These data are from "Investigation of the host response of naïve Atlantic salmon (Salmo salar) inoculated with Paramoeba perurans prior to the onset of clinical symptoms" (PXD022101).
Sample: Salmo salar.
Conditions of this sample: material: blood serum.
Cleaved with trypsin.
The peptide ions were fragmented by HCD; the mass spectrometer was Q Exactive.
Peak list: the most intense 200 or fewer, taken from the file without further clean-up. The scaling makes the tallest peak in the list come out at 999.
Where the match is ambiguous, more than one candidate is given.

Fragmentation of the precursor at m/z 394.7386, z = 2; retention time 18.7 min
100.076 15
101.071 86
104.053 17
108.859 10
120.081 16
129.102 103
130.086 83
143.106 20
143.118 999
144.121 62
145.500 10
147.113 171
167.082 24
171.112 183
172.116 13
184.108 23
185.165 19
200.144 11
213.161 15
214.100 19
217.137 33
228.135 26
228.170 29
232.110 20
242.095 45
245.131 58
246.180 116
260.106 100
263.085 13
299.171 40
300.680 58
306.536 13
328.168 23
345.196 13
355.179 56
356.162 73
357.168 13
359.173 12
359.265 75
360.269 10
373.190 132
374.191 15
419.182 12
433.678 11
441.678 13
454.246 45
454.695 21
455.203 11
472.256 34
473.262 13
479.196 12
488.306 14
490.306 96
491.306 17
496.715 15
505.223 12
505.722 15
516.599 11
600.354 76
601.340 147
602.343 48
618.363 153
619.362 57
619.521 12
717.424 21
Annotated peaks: 147.11 -> y1, 246.18 -> y2, 359.27 -> y3, 490.31 -> y4, 618.36 -> y5, 717.42 -> y6, 171.11 -> b2, 299.17 -> b3, 129.10 -> y1-H2O, 130.09 -> y1-NH3, 228.17 -> y2-H2O, 601.34 -> y5-NH3, 143.12 -> a2, 185.17 -> int. LV-CO, 213.16 -> int. LV, 217.14 -> int. ML-CO, 228.14 -> int. VQ, 232.11 -> int. QM-CO, 245.13 -> int. ML, 260.11 -> int. QM, 359.17 -> int. VQM, 373.19 -> int. QML, 472.26 -> int. VQML, 101.07 -> immonium Q, 104.05 -> immonium M, 144.12 -> a2 isotope, 172.12 -> b2 isotope, 360.27 -> y3 isotope, 374.19 -> int. QML isotope, 473.26 -> int. VQML isotope, 491.31 -> y4 isotope, 602.34 -> y5-NH3 isotope, 619.36 -> y5 isotope
Proposed peptide: AVQMLVK [very strong]
Formula: C35H65N9O9S; Backbone bonds with an ion: 6 of 6